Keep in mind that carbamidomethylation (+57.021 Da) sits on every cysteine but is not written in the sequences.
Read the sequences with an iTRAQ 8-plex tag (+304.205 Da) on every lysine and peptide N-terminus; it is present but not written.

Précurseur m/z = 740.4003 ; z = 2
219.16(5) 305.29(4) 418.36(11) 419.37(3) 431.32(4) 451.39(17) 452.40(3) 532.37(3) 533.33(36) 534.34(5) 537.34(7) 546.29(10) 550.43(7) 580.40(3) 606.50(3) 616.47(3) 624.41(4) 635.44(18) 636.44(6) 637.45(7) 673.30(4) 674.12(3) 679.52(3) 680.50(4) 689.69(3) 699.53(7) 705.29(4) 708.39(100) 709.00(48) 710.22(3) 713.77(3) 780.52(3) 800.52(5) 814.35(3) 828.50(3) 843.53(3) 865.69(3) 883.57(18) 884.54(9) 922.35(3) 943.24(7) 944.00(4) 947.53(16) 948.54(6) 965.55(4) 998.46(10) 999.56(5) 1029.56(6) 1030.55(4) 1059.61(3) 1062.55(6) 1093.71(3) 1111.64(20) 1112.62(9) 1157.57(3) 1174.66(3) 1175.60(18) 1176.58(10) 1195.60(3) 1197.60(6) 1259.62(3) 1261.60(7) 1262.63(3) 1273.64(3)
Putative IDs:
1. LDM[Oxidation]YGEK [secure, 99%]
Theoretical neutral mass: 1478.7900 Da; Cleavages seen: 6 of 6; Measured neutral mass: 1478.786 Da; Residues the ladder does not order: none
Peak labels:
| m/z | ion |
|---|---|
| 418.36 | b1+ |
| 419.37 | b1+ M+1 |
| 451.39 | y1+ |
| 452.40 | y1+ M+1 |
| 533.33 | b2+ |
| 534.34 | b2+ M+1 |
| 580.40 | y2+ |
| 637.45 | y3+ |
| 680.50 | b3+ |
| 800.52 | y4+ |
| 843.53 | b4+ |
| 947.53 | y5+ |
| 948.54 | y5+ M+1 |
| 1029.56 | b6+ |
| 1030.55 | b6+ M+1 |
| 1062.55 | y6+ |

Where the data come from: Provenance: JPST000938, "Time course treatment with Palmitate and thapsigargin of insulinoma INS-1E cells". The sample comes from Rattus rattus. Conditions of this sample: material: INS-1E insulinoma cells; strain: INS-1E. enzyme=trypsin. Instrument = LTQ Orbitrap Velos; fragmentation = CID. Low-resolution MS/MS; allow 0.5 m/z on fragment masses.